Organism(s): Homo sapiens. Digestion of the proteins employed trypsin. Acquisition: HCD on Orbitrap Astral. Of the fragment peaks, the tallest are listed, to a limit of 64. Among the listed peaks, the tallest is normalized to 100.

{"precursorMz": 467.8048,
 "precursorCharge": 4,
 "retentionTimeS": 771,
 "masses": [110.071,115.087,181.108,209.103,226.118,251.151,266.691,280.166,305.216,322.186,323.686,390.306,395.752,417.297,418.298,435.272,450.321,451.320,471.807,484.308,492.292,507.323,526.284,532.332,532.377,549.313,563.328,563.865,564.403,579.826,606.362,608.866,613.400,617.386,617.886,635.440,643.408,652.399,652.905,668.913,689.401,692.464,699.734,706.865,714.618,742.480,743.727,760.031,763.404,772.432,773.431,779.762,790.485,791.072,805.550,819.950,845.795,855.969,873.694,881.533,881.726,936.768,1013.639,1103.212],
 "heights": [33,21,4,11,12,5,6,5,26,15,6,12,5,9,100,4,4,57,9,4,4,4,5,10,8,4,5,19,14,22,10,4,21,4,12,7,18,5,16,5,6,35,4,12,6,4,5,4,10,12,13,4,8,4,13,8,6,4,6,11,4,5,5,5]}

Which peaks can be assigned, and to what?
ion	m/z
b1	418.298
y1	451.320
y4	692.464
imm(H)	110.071
cleaved tag	305.216
y9++	613.400
y8++	563.865
b3	643.408
b10++	652.905
internal LAH	322.186
y2	564.403
y5	805.550
a1	390.306
internal PQ	226.118
internal AH	209.103
b7++	532.332
y6++	471.807
y3	635.440
y7	1013.639
internal HL	251.151
y10-NH3++	668.913
internal AH-CO	181.108
internal LAHL	435.272
y7++	507.323
b9-NH3++	608.866
b9++	617.386
b4	742.480
y11+++	484.308

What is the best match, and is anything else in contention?
(tmtpro)-LPQVLAHLGALK(tmtpro)
Certainty: 99%